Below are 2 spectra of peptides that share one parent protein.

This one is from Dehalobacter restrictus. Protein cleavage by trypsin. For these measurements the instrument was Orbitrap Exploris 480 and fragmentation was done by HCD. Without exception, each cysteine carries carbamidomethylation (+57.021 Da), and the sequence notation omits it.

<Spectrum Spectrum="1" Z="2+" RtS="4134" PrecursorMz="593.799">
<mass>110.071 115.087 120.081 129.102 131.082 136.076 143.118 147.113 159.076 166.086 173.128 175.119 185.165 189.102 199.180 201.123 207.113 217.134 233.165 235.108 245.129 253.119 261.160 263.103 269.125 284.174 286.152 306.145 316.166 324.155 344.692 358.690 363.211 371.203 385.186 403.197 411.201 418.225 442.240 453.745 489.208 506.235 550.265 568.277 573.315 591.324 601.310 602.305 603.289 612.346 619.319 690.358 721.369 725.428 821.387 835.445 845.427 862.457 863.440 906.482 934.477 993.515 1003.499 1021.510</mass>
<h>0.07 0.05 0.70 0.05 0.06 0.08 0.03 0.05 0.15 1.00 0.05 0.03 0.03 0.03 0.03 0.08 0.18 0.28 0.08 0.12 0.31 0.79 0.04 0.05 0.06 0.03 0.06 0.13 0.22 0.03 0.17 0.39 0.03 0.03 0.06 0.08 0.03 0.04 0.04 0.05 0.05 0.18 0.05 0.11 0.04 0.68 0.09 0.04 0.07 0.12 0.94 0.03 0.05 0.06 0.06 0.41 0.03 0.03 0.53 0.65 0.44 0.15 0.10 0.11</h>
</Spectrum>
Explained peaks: 166.086 = y(1) +F, 253.119 = y(2) +S, 324.155 = y(3) +A, 568.277 = y(5) +PF, 286.152 = b(2) +ER, 506.235 = b(4) +YG, 619.319 = b(5) +I, 358.690 = b(6)(2+) +P, 863.440 = b(7) +F, 934.477 = b(8) +A, 1021.510 = b(9) +S, 235.108 = y(2)-H2O, 306.145 = y(3)-H2O, 550.265 = y(5)-H2O, 269.125 = b(2)-NH3, 489.208 = b(4)-NH3, 601.310 = b(5)-H2O, 845.427 = b(7)-H2O, 1003.499 = b(9)-H2O, 591.324 = a(5), 835.445 = a(7), 906.482 = a(8), 993.515 = a(9), 131.082 = AS-CO internal, 159.076 = AS internal, 217.134 = PF-CO internal, 245.129 = PF internal, 316.166 = PFA internal, 403.197 = PFAS internal, 120.081 = immonium F, 136.076 = immonium Y
Proposed sequence: ERYGIPFASF (99%)

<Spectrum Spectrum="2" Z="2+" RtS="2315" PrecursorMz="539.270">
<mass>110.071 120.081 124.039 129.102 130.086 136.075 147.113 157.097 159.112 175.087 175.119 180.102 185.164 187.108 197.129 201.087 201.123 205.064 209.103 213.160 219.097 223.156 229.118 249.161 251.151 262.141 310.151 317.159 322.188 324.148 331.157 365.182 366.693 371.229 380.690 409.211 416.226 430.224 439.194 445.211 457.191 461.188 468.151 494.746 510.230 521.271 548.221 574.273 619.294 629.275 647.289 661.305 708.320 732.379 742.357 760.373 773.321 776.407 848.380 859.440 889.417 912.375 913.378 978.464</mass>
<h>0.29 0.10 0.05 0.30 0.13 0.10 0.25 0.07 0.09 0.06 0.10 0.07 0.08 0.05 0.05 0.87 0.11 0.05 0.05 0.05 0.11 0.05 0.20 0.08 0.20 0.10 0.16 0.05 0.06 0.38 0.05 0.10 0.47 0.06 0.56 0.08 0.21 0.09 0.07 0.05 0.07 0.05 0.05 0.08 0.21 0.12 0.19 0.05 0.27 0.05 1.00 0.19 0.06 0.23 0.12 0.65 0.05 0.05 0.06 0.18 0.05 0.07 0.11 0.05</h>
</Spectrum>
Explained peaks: 219.097 = y(2) +EA, 776.407 = y(7), 978.464 = y(9) +SD, 187.108 = b(2) +VS, 439.194 = b(4) +DH, 510.230 = b(5) +A, 647.289 = b(6) +H, 324.148 = b(6)(2+), 760.373 = b(7) +L, 380.690 = b(7)(2+), 859.440 = b(8) +V, 430.224 = b(8)(2+), 494.746 = b(9)(2+) +E, 201.087 = y(2)-H2O, 629.275 = b(6)-H2O, 742.357 = b(7)-H2O, 159.112 = a(2), 619.294 = a(6), 732.379 = a(7), 185.164 = LV-CO internal, 201.123 = VE-CO internal, 209.103 = HA internal, 213.160 = LV internal, 223.156 = HL-CO internal, 229.118 = VE internal, 251.151 = HL internal, 322.188 = AHL internal, 461.188 = DHAH internal, 110.071 = immonium H
Proposed sequence: VSDHAHLVEA (99%)

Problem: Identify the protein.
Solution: Chemotaxis protein (GQ588_03170, A0A857DFY5).

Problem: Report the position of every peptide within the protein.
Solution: VSDHAHLVEA (62-71), ERYGIPFASF (85-94).

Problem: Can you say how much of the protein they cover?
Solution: Out of 286 residues, 20; that is 7%.